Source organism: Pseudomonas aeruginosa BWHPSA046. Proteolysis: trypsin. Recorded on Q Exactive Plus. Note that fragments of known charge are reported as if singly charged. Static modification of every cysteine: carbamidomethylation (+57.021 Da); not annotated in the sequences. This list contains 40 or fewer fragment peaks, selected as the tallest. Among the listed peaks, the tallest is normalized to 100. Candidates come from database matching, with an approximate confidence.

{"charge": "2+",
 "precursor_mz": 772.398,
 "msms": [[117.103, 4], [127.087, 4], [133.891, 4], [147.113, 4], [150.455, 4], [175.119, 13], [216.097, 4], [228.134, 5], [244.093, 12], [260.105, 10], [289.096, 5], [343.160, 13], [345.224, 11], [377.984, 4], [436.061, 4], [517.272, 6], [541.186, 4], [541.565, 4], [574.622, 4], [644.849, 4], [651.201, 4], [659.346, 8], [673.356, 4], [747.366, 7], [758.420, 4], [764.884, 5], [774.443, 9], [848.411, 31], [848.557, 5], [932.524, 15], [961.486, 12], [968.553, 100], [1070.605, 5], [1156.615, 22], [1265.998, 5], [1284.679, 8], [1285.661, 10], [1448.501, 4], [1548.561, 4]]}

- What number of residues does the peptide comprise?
  A total of 13 residues.

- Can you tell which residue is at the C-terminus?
  Arginine (R).

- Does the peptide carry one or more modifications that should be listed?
  No, there is none to report.

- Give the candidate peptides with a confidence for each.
  VCQSTPLVQLQDR
How sure: high, 99%
Next best: n/a

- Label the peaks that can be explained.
  968.553 y8
175.119 y1
244.093 internal QD
260.105 b2
659.346 y5
1284.679 y11
228.134 internal VQ
289.096 internal CQ
216.097 internal QS
758.420 y6